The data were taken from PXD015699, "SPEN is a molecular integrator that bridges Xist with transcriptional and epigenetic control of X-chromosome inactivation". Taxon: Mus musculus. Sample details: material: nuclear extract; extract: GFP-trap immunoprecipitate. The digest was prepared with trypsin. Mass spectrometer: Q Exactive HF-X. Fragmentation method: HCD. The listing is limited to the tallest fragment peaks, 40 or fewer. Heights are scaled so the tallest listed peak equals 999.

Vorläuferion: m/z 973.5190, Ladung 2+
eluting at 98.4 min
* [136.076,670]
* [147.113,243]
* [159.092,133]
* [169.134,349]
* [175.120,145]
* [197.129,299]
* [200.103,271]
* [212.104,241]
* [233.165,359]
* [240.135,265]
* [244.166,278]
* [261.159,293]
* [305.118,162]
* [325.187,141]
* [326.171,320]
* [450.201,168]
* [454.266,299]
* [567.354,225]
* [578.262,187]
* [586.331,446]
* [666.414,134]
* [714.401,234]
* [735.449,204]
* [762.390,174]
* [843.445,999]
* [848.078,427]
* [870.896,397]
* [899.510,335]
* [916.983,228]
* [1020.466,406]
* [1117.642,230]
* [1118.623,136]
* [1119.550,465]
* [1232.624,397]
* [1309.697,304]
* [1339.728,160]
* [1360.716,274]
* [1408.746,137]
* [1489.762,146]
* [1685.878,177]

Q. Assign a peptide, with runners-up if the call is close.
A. IFPVEKLVEEAIQCAEK (99%)

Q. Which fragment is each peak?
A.
* 843.445 = y15^2
* 1119.550 = y10
* 586.331 = b5
* 1020.466 = y9
* 1232.624 = y11
* 233.165 = a2
* 169.134 = internal PV-CO
* 326.171 = internal PVE
* 197.129 = internal PV
* 454.266 = internal PVEK
* 261.159 = b2
* 1360.716 = y12
* 147.113 = y1
* 916.983 = y16^2
* 567.354 = internal PVEKL
* 578.262 = y5
* 1685.878 = y15
* 762.390 = y7
* 450.201 = y4
* 1489.762 = y13

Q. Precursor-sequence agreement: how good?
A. Theoretical m/z 973.5188; mass error +0.2 ppm.

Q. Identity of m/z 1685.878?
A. That peak, m/z 1685.878, is y15: the last 15 residues (PVEKLVEEAIQCAEK), charge 1+.